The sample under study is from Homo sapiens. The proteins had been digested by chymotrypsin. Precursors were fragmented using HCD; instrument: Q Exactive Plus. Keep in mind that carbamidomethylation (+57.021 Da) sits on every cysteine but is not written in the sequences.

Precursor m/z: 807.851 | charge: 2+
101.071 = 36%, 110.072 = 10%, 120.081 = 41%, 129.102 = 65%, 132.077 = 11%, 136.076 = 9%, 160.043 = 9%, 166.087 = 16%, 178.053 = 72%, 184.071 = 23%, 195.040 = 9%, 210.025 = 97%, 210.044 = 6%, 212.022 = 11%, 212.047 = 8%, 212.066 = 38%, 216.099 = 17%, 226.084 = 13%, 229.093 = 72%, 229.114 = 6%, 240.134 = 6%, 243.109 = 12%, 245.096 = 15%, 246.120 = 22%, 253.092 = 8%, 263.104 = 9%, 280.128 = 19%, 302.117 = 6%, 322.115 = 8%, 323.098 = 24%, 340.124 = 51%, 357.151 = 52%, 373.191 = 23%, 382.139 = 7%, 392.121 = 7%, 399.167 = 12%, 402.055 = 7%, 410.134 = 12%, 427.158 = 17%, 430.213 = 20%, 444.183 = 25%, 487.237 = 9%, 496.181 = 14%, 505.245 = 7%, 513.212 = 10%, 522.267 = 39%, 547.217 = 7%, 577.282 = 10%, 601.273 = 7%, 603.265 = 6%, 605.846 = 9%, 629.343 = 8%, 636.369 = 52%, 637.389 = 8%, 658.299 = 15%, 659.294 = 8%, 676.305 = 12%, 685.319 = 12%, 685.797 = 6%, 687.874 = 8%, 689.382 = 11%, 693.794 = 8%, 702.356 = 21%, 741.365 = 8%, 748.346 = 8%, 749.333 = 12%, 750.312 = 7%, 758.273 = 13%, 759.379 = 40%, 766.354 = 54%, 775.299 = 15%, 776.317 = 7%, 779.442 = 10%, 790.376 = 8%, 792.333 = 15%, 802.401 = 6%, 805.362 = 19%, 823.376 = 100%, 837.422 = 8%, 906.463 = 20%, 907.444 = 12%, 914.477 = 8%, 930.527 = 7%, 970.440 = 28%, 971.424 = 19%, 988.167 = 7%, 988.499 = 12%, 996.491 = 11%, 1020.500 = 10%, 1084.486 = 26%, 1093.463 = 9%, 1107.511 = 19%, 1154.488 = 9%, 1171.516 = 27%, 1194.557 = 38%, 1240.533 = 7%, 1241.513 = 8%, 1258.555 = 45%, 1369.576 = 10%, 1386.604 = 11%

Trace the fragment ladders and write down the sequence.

The precursor, m/z 807.851 with charge state 2+, has neutral mass 1613.687 Da.

From the C-terminus, the y series, with water plus one proton (19.018) as its origin:
y1 166.087: +147.069 = F
y2 280.128: +114.041 = N
y? 522.267: +242.139 = a gap that fits E + L/I, or K + N (order open)
y? 766.354: +244.087 = a gap that fits D + E, or M(+15.99) + P (order open)
y? 823.376: +57.022 = G
y? 970.440: +147.064 = F
y? 1084.486: +114.046 = N
y? 1171.516: +87.030 = S
y? 1258.555: +87.039 = S
y? 1386.604: +128.049 = Q
MH+ exceeds the last y ion by 228.09, corresponding to a gap that fits M + P, or N + N (order open)

Here is the b series, read from the N-terminus and starting from a proton (1.007):
b2 229.093: +228.086 = a gap that fits M + P, or N + N (order open)
b3 357.151: +128.058 = Q
b4 444.183: +87.032 = S
b? 792.333: +348.150 = a gap (residues unknown)

From these steps alone: [228.086]QSSNFG[244.087][242.139]NF.

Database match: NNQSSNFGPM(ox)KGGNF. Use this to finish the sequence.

228.086 Da is NN, whose residues add up to 228.086.
244.087 Da is PM(ox), whose residues add up to 244.088.
242.139 Da is KGG, whose residues add up to 242.138.
Calculated mass 1613.689 Da; observed 1613.687 Da.

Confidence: 99%
Peak annotations: y8 = 823.376 | b2 = 229.093 | y7 = 766.354 | b3 = 357.151 | b3-NH3 = 340.124 | y12 = 1258.555 | imm. F = 120.081 | y8-CH4SO = 759.379 | y5 = 522.267 | b2-NH3 = 212.066 | y12-CH4SO = 1194.557 | imm. Q = 101.071 | y9 = 970.440 | y11 = 1171.516 | y10 = 1084.486 | b4 = 444.183 | int(PM(ox)K) = 373.191 | y7-CH4SO = 702.356 | int(GPM(ox)K) = 430.213 | y2 = 280.128 | b4-NH3 = 427.158 | int(QS) = 216.099 | y1 = 166.087 | b7-NH3 = 775.299 | int(PM(ox)) = 245.096 | b7 = 792.333 | int(NQ) = 243.109 | y7-NH3 = 749.333 | y13 = 1386.604 | y13-NH3 = 1369.576 | y2-NH3 = 263.104 | y11-NH3 = 1154.488 | y12-NH3 = 1241.513 | int(PM(ox)KGGN) = 601.273 | y5-NH3 = 505.245 | y12-H2O = 1240.533 | int(GPM(ox)) = 302.117